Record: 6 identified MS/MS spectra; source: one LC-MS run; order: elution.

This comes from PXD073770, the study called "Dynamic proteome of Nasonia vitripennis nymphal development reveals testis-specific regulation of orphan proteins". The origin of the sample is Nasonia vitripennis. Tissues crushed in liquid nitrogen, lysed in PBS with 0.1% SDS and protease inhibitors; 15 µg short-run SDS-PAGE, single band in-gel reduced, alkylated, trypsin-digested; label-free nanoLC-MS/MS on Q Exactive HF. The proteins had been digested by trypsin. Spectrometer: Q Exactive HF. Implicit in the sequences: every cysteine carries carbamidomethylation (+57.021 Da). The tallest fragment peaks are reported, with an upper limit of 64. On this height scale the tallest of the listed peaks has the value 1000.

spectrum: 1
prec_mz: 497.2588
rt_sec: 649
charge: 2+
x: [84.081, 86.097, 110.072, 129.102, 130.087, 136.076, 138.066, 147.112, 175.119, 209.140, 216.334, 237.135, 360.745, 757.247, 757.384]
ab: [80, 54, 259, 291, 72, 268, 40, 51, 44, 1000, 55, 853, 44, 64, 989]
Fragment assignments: imm H (110.072); y(1) (175.119); a(2) (209.140); b(2) (237.135); y(7) (757.384)
Best candidate: HVPSEATPR
Conf.: 90%
Calculated monoisotopic mass: 992.5039 Da
Precursor error: -0.9 ppm

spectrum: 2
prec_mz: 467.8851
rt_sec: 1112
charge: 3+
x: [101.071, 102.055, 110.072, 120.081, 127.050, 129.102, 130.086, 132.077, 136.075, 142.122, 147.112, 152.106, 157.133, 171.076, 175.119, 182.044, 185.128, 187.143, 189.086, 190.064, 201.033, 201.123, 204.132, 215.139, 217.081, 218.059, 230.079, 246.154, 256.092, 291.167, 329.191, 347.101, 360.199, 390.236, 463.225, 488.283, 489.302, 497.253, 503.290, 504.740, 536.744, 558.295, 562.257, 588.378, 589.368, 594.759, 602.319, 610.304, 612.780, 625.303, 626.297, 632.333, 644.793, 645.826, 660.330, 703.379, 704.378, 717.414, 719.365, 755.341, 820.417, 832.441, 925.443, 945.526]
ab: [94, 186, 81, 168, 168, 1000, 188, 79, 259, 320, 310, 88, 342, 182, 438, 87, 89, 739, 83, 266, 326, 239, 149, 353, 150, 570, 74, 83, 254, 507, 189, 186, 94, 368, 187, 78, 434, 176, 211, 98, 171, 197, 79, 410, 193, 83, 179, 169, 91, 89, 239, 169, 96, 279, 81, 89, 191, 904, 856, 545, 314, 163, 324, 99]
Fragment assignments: imm E (102.055); imm H (110.072); y(1) (175.119); a(2) (187.143); b(2) (215.139); y(2) (246.154); y(3) (360.199); y(8)²⁺ (463.225); y(4) (497.253); y(9)²⁺ (536.744); y(5) (626.297); y(6) (755.341); y(8) (925.443)
Best candidate: LTDM(ox)GIEEHNAR
Conf.: 99%
Calculated monoisotopic mass: 1400.6354 Da
Precursor error: -1.4 ppm
Protein match: E2 ubiquitin-conjugating enzyme (A0A7M7Q5W1)
Apparently also in the isolation window: GCEVVVSGK, 2+, precursor 467.74. Ions: y(1) (147.112); y(2) (204.132); b(2) (218.059); y(3) (291.167); b(3) (347.101); y(4) (390.236); y(5) (489.302); y(7) (717.414)

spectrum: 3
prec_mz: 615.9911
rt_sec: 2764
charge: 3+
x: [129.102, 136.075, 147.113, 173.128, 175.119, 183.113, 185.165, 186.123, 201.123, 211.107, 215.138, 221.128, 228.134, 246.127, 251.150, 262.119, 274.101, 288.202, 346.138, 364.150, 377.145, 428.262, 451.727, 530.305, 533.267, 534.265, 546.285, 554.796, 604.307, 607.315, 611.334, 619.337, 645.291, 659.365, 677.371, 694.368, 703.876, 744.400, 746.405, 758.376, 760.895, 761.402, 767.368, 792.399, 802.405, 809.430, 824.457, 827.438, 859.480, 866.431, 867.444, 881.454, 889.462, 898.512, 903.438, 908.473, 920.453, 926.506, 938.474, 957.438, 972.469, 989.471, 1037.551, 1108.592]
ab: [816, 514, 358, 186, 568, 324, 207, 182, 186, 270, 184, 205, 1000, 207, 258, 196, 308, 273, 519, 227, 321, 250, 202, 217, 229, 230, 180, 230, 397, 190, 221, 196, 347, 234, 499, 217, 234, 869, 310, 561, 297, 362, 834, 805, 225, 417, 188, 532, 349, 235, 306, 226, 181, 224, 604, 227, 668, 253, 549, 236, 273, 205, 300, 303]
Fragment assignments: y(1) (175.119); y(2) (288.202); int(DFN) (377.145); y(7)-H2O²⁺ (451.727); y(4) (530.305); y(5) (677.371); y(6) (792.399); b(9)-H2O (809.430); b(9) (827.438); a(10) (898.512); y(7)-NH3 (903.438); y(7) (920.453); b(10) (926.506)
Best candidate: GSGIRPTGTVQDFNQLR
Conf.: 90%
Calculated monoisotopic mass: 1844.9493 Da
Precursor error: +1.2 ppm
Protein match: Calpain-A (100119123, A0A7M7J1S0)
Apparently also in the isolation window: LNVNGGAIAVGHPLGASGSR, 3+, precursor 616.33. Ions: b(2) (228.134); y(6) (534.265); y(8) (744.400); y(9) (881.454); y(10) (938.474); y(11) (1037.551); y(12) (1108.592)

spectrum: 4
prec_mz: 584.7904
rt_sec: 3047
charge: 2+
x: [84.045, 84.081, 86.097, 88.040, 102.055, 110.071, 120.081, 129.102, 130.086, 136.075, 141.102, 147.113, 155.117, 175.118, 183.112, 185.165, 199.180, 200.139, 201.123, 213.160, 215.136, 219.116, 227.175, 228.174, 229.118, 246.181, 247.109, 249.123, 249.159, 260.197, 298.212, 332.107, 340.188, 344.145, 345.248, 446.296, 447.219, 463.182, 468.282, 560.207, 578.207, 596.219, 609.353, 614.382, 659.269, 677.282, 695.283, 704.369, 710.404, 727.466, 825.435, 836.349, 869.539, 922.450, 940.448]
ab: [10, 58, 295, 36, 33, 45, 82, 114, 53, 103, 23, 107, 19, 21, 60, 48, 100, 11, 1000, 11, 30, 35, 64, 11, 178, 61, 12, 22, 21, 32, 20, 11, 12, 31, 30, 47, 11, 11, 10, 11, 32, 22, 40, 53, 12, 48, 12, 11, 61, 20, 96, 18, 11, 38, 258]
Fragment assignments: imm K-NH3 (84.081); imm L/I (86.097); a(1) (88.040); y(1)-H2O (129.102); y(1)-NH3 (130.086); imm Y (136.075); y(1) (147.113); a(2) (201.123); b(2) (229.118); y(2) (246.181); int(DDT) (332.107); b(3) (344.145); y(3) (345.248); y(4) (446.296); y(5) (609.353); y(6) (710.404); y(7) (825.435); y(8)-H2O (922.450); y(8) (940.448)
Best candidate: DLDDTYTVVK
Conf.: 99%
Calculated monoisotopic mass: 1167.5659 Da
Precursor error: +0.3 ppm
Protein match: alpha-glucosidase (A0A7M6URF2)
Apparently also in the isolation window: LLAAAIPELKK, 2+, precursor 583.88. Ions: b(2) (227.175); b(3) (298.212); y(5) (614.382); y(6) (727.466); y(8) (869.539)

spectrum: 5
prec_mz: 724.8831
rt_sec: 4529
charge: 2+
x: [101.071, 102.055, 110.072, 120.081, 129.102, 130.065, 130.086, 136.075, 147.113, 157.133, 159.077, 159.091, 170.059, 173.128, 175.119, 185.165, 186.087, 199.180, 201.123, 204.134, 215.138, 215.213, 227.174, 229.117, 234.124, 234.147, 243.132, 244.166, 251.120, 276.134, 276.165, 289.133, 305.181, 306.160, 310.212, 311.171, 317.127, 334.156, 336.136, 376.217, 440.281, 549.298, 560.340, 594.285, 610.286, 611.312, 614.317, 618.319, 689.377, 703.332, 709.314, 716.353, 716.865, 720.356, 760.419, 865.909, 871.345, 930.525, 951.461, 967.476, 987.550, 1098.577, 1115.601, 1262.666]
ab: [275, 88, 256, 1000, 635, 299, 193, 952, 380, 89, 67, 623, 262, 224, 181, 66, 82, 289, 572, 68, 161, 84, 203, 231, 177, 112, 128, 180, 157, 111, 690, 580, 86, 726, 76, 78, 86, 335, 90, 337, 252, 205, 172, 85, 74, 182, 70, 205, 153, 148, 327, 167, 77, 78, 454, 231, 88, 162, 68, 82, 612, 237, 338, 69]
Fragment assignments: imm Q (101.071); imm E (102.055); imm F (120.081); y(1)-H2O (129.102); y(1)-NH3 (130.086); y(1) (147.113); int(AS) (159.077); imm W (159.091); int(QG) (186.087); y(2) (234.147); int(FQ) (276.134); y(3) (305.181); a(2) (306.160); b(2) (334.156); y(4) (376.217); y(12)-H2O²⁺ (549.298); y(6) (560.340); y(7) (689.377); prec-NH3²⁺ (716.353); y(8) (760.419); y(10) (930.525); y(11) (987.550); y(12)-NH3 (1098.577); y(12) (1115.601); y(13) (1262.666)
Best candidate: WFQGGIAEAIAASK
Conf.: 99%
Calculated monoisotopic mass: 1447.7460 Da
Precursor error: +3.9 ppm

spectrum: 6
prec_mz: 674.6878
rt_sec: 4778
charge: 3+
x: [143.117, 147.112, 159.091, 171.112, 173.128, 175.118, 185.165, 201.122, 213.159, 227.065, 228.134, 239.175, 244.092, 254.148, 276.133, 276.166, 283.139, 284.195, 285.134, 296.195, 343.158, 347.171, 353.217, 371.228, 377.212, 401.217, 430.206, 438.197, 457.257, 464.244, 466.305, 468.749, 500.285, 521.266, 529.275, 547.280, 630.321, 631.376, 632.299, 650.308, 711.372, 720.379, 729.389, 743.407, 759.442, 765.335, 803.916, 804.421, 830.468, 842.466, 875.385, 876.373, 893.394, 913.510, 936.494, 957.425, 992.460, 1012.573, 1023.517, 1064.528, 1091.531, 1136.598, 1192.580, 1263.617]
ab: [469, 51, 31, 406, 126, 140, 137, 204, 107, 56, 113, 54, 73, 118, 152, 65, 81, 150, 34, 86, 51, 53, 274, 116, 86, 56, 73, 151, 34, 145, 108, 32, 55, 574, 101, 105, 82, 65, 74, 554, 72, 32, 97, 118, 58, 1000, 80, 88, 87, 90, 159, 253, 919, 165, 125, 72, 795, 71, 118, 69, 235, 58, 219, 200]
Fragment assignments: a(2) (143.117); b(2) (171.112); int(IS-CO) (173.128); y(1) (175.118); int(VI-CO) (185.165); int(IS) (201.122); int(VI) (213.159); int(VQ) (228.134); int(QD) (244.092); int(FQ) (276.133); y(2) (276.166); b(3) (284.195); int(VQD) (343.158); int(FQA) (347.171); b(4)-H2O (353.217); b(4) (371.228); y(3) (377.212); y(8)-H2O²⁺ (438.197); y(4) (464.244); b(5)-H2O (466.305); y(5) (521.266); b(6) (631.376); y(6)-H2O (632.299); y(6) (650.308); b(7) (759.442); y(7) (765.335); b(8) (830.468); y(8)-H2O (875.385); y(8)-NH3 (876.373); y(8) (893.394); b(9)-H2O (913.510); y(9) (992.460); b(10)-H2O (1012.573); y(10) (1091.531); y(11) (1192.580); y(12) (1263.617)
Best candidate: AVISLFQATVVQDEGSTTR
Conf.: 99%
Calculated monoisotopic mass: 2021.0429 Da
Precursor error: -0.7 ppm
Protein match: Apolipophorins (100120378, A0A7M7G5E8)